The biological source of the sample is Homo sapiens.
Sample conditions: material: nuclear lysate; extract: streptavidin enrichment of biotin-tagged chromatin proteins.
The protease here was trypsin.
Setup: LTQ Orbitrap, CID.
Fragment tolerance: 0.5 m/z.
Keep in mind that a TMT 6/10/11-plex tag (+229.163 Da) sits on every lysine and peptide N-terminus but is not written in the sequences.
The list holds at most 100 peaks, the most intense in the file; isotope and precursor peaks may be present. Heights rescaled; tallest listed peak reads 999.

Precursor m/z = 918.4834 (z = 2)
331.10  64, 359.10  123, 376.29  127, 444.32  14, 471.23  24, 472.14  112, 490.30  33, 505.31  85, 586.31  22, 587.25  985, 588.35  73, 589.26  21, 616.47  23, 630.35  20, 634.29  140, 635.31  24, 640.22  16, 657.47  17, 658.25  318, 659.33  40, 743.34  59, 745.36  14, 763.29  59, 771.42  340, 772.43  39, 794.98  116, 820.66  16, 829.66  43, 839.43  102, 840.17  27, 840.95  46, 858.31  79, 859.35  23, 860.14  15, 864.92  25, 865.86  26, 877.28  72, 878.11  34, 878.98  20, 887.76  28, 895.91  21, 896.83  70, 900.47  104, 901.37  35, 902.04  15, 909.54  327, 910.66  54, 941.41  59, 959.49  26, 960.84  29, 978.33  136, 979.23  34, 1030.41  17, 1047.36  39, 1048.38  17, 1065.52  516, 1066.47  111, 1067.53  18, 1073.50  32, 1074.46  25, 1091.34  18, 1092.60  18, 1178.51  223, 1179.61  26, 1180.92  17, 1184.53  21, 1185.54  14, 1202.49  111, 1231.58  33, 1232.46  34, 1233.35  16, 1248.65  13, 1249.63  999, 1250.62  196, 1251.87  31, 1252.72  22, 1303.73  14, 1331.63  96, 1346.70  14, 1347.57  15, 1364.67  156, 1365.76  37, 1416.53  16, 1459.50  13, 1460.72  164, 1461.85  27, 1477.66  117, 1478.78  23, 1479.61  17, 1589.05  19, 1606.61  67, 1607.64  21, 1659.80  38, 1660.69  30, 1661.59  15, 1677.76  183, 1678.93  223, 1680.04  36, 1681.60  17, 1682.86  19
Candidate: ELDAISTNEEEK (very high)
Chemical formula: C72[13C]8H132N16[15N]2O30
Precursor error: -2.4 ppm
Matched intensity: 76%
Backbone bonds with an ion: 11 of 11
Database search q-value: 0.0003
Protein match: DNA primase small subunit (PRIM1, P49642)
Order taken from the database: none
Annotation:
a1	331.10
b1	359.10
y1	376.29
b2	472.14
y2	505.31
b3	587.25
b3 13C	588.35
y3	634.29
y3 13C	635.31
b4	658.25
b4 13C	659.33
a5	743.34
y4	763.29
b5	771.42
b5 13C	772.43
b6	858.31
y5	877.28
y5 13C	878.11
p-18^2	909.54
b7-18	941.41
b7	959.49
y6	978.33
y6 13C	979.23
y7-18	1047.36
y7	1065.52
y7 13C	1066.47
b8	1073.50
b8 13C	1074.46
y8	1178.51
y8 13C	1179.61
b9-18	1184.53
b9	1202.49
y9-18	1231.58
y9-17	1232.46
y9-17 13C	1233.35
y9	1249.63
y9 13C	1250.62
b10	1331.63
y10	1364.67
y10 13C	1365.76
b11	1460.72
b11 13C	1461.85
y11	1477.66
y11 13C	1478.78